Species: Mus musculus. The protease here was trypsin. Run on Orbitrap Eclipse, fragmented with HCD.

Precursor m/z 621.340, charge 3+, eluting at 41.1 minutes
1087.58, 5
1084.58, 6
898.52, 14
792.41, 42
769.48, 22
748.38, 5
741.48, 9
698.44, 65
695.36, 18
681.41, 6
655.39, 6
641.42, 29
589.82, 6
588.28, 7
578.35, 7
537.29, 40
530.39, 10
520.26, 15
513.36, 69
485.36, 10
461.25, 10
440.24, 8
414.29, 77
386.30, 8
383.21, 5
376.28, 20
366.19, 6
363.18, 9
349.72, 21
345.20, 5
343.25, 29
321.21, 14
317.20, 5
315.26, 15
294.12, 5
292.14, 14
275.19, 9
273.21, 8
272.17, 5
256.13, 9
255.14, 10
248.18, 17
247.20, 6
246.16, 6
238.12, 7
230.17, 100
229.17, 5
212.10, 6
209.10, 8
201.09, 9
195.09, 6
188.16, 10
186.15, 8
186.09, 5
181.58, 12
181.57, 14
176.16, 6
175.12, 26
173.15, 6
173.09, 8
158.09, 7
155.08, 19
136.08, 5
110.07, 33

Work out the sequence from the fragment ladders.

The precursor at m/z 621.340 with charge 3+ has a neutral mass of 1860.998 Da.

With water plus a proton (19.018) as the starting point, the y ladder from the C-terminus reads:
y1 175.12: +156.10 = R
y2 246.16: +71.04 = A
y3 383.21: +137.05 = H
y4 440.24: +57.03 = G
y5 537.29: +97.05 = P
y7 695.36: +158.07 = a gap, perhaps A + S, or G + T
y8 792.41: +97.05 = P
Remainder from the last y ion to MH+: 1069.60 = an unresolved gap

b ladder as read from the N-terminus, with a proton (1.007) as the base:
b1 343.25: +342.24 = L/I with the terminal +229.16
b2 414.29: +71.04 = A
b3 513.36: +99.07 = V
b4 641.42: +128.06 = Q
b5 698.44: +57.02 = G
b6 769.48: +71.04 = A
b7 898.52: +129.04 = E

Between the cleavages of b 898.52 and y 792.41, by the precursor mass: 172.08 = a gap, perhaps A + T

These singly charged ions give only part of the sequence: [TMT6plex]-LAVQGAE<gap 172.08>P<gap 158.07>PGHAR. Any L could be I.

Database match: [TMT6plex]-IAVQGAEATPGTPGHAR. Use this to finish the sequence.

Gap 172.08 -> AT (172.085)
Gap 158.07 -> GT (158.069)
Total: 1861.001 Da calculated, 1860.998 Da from the precursor.

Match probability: 0.99
Peak annotations:
- intact tag, 230.17
- b2, 414.29
- b3, 513.36
- b5, 698.44
- y8, 792.41
- y5, 537.29
- H immonium, 110.07
- b1, 343.25
- b4, 641.42
- y1, 175.12
- b6, 769.48
- internal-PG, 155.08
- y7, 695.36
- a1, 315.26
- y5-NH3, 520.26
- b7, 898.52
- internal-PGH, 292.14
- a3, 485.36
- a6, 741.48
- internal-TPG, 256.13
- internal-AE, 201.09
- internal-PGHA, 363.18
- a2, 386.30
- internal-HA, 209.10
- y4, 440.24
- internal-AT, 173.09
- internal-TPG-H2O, 238.12
- y1-NH3, 158.09
- y2, 246.16
- y3-NH3, 366.19
- internal-GH, 195.09
- b5-NH3, 681.41
- internal-QG, 186.09
- y3, 383.21